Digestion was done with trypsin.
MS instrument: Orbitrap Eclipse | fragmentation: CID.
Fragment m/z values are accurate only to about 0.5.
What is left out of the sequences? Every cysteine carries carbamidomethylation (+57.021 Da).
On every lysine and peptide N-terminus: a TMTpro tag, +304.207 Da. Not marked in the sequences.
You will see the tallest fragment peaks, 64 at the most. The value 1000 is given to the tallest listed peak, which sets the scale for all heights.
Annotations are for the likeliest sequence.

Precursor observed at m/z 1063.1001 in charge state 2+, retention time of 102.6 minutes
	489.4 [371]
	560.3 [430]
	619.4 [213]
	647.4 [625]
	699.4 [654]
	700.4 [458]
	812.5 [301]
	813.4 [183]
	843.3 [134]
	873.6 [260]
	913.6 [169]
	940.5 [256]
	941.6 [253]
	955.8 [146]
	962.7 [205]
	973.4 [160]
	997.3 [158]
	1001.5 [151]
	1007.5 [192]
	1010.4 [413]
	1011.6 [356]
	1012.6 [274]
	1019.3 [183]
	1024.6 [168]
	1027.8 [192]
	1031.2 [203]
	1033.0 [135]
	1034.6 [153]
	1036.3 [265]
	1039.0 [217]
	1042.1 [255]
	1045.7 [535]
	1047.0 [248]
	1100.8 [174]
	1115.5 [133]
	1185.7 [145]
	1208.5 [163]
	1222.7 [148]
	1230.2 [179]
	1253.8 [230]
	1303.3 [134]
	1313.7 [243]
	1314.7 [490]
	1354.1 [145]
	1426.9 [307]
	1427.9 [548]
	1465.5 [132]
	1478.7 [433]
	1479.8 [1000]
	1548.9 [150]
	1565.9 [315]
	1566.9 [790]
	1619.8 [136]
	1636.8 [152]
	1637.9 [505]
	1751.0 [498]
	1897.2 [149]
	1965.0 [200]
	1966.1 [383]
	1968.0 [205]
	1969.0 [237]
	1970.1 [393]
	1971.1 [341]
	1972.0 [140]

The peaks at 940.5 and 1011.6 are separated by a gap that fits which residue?
With a residue mass of 71.0, alanine (A) matches the gap of 71.1.

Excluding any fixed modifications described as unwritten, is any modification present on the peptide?
Nope.

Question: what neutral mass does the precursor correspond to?
(m/z − 1.00728) × 2 = 2124.186 Da.

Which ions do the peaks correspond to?
699.4 → y7
647.4 → b4
1478.7 → y14
560.3 → b3
489.4 → b2
1011.6 → y10
1565.9 → y15
1426.9 → b11
812.5 → y8
1012.6 → y10 13C
873.6 → b6
940.5 → y9
1313.7 → b10
619.4 → a4
813.4 → y8 13C
1636.8 → y16
1001.5 → b7
1185.7 → b9
1619.8 → y16-NH3

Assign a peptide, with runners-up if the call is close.
ALASPEQLAQLPSSGVPR
Assignment confidence: very strong

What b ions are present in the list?
b2, b3, b4, b6, b7, b9, b10 and b11.